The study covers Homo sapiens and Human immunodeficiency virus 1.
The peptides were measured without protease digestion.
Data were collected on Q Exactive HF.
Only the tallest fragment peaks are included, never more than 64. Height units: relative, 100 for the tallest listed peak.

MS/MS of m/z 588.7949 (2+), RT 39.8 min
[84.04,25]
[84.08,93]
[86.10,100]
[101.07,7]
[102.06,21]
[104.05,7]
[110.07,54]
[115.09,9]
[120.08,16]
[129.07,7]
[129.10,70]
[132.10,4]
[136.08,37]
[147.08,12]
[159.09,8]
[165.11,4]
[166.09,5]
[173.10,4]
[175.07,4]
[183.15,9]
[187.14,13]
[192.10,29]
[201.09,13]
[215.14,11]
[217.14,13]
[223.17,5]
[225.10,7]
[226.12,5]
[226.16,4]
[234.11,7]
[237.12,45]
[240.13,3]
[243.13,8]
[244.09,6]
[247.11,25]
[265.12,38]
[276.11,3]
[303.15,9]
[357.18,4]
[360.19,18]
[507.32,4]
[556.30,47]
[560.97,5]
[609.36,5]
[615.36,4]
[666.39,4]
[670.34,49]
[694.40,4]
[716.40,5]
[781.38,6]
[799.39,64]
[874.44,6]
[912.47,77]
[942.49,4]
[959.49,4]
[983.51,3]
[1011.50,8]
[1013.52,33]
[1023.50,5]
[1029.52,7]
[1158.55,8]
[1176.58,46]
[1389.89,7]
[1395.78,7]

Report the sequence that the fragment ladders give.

The neutral mass of the precursor (m/z 588.7949, 2+) is 1175.575 Da.

y series, C-terminal end first, starting from the mass of water plus a proton (19.018):
y1 166.09: +147.07 = F
y2 303.15: +137.06 = H
y4 556.30: +253.15 = maybe P + R; order not shown
y5 670.34: +114.04 = N
y6 799.39: +129.05 = E
y7 912.47: +113.08 = L/I
y8 1013.52: +101.05 = T
From the last y ion to the intact peptide (MH+): 163.06 = Y

For the b series, read from the N-terminus and start from a proton (1.007):
b2 265.12: +264.11 = maybe T + Y; order not shown
b ion 874.44: +609.32 = an unassigned stretch
b ion 1011.50: +137.06 = H
Gap between the last b ion and the whole peptide (MH+, less water): 147.07 = F

Sequence with mass gaps: YTLEN[253.15]HF. Each L may be isoleucine.

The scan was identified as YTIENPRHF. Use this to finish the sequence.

253.15 Da is PR, whose residues add up to 253.154.
Its calculated mass is 1175.572 Da, and the precursor gives 1175.575.

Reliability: 0.99
Fragment annotation: imm(E-H2O) = 84.04; imm(L/I) = 86.10; imm(E) = 102.06; imm(H) = 110.07; imm(F) = 120.08; imm(Y) = 136.08; y1+ = 166.09; int TI-CO = 187.14; int TI = 215.14; a2+ = 237.12; int IE = 243.13; int EN = 244.09; b2-H2O+ = 247.11; b2+ = 265.12; y2+ = 303.15; int IEN = 357.18; b3-H2O+ = 360.19; y4+ = 556.30; y5+ = 670.34; y6-H2O+ = 781.38; y6+ = 799.39; b7+ = 874.44; y7+ = 912.47; a8+ = 983.51; b8+ = 1011.50; y8+ = 1013.52; p+ = 1176.58